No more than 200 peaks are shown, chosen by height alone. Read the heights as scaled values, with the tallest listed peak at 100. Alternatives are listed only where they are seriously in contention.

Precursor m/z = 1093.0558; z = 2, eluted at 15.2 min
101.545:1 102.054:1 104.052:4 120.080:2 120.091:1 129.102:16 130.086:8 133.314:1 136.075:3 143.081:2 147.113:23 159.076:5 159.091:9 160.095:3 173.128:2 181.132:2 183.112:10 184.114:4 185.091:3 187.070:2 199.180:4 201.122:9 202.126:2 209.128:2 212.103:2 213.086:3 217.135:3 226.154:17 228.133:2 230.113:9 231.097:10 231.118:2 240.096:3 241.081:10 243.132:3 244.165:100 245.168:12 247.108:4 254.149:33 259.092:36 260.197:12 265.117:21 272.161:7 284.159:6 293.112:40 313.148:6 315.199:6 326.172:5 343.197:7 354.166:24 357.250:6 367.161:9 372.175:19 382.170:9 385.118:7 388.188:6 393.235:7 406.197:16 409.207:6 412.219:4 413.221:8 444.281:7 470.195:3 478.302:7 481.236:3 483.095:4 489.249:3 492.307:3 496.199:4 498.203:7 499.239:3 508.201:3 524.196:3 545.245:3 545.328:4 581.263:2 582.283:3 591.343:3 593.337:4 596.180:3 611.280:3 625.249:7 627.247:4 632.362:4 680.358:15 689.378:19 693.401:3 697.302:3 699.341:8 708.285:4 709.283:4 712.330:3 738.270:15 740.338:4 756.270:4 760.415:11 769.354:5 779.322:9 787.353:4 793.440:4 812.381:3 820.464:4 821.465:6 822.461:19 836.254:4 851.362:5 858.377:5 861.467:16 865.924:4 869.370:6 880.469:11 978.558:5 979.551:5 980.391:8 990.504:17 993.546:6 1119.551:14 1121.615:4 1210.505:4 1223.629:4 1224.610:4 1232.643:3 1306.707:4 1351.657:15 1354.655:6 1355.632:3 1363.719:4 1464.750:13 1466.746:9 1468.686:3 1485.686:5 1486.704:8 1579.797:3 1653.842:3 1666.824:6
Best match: EYLISDTGGQQLSISDAFIK
Conf.: near certain, 99%
Calculated mass: 2184.0950 Da
Bonds covered: 16 of 19
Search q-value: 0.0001
Neutral mass: 2184.097 Da
Stretches of unproven order: E1-Y2, G9-Q10, A17-F18
Peak assignments:
mz,ion
102.05,a1
120.08,Imm-F
129.10,y1-H2O
130.09,y1-NH3
136.08,Imm-Y
147.11,y1
260.20,y2
265.12,a2
293.11,b2
388.19,b3-H2O
406.20,b3
478.30,y4
593.34,y5
680.36,y6
793.44,y7
880.47,y8
993.55,y9
1121.62,y10
1232.64,y11-NH3
1306.71,y12
1363.72,y13
1464.75,y14
1579.80,y15
1666.82,y16

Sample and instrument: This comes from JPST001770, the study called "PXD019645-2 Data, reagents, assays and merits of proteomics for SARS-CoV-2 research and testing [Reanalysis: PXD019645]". The protease here was trypsin. Acquisition was done on Orbitrap Fusion Lumos.